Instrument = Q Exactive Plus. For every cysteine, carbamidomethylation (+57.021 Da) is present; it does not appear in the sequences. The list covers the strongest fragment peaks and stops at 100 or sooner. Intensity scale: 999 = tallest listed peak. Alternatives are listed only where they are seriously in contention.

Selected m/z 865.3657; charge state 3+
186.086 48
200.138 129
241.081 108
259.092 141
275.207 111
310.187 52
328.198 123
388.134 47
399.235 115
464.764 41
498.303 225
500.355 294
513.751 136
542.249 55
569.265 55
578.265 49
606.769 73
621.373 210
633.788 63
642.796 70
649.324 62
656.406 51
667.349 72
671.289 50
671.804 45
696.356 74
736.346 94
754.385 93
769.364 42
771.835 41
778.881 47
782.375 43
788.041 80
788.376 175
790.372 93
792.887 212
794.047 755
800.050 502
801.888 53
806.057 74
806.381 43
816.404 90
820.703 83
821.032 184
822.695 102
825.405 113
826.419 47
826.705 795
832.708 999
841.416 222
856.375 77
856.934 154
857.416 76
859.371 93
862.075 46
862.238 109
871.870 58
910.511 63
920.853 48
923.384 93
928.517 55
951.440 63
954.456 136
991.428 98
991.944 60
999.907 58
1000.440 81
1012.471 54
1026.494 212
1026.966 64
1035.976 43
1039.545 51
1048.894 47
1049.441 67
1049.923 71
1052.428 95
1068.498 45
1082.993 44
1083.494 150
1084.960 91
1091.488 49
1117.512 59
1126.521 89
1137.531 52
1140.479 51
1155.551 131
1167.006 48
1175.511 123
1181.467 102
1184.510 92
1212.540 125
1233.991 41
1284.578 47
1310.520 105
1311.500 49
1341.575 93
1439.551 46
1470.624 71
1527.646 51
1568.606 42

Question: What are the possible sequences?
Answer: KAQAVS(ph)EEEEEEEGQSSS(ph)PKKK - 0.95; KAQAVS(ph)EEEEEEEGQSS(ph)SPKKK - 0.05
The site of the modification is ambiguous.

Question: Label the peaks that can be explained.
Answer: 832.708 precursor-H3PO4+++, 500.355 y4+, 498.303 b5+, 841.416 y7+, 1026.494 y9+, 1083.494 b10-H3PO4+, 259.092 int. EE, 954.456 b9-H3PO4+, 513.751 y9++, 1155.551 y10+, 200.138 b2+, 1212.540 b11-H3PO4+, 1175.511 b21-H3PO4++, 328.198 b3+, 399.235 b4+, 825.405 b8-H3PO4+, 275.207 y2+, 241.081 int. EE-H2O, 1310.520 b11+, 1181.467 b10+, 1052.428 b9+, 859.371 precursor-H2O+++, 754.385 y6+, 1341.575 b12-H3PO4+, 923.384 b8+, 1184.510 y21-H3PO4++, 1084.960 y19-H3PO4++, 696.356 b7-H3PO4+, 606.769 b11-H3PO4++, 667.349 y5+, 1470.624 b13-H3PO4+, 642.796 y11++, 1049.441 y18-H3PO4++, 633.788 y11-H2O++, 871.870 b16-H3PO4++, 999.907 y17-H3PO4++, 928.517 y9-H3PO4+, 569.265 y10-H2O++, 542.249 b10-H3PO4++, 310.187 b3-H2O+, 1137.531 y10-H2O+, 1527.646 b14-H3PO4+, 656.406 y6-H3PO4+, 671.289 b12-H3PO4++, 578.265 y10++, 186.086 int. GQ, 920.853 b16++, 826.419 b8-H3PO4+ isotope, 1048.894 y17++, 1284.578 y11+, 388.134 int. EEE, 1439.551 b12+, 1568.606 b13+, 464.764 y9-H3PO4++, 771.835 y13++

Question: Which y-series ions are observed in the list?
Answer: y2, y4, y5, y6, y7, y9, y10, y11, y13 and y17.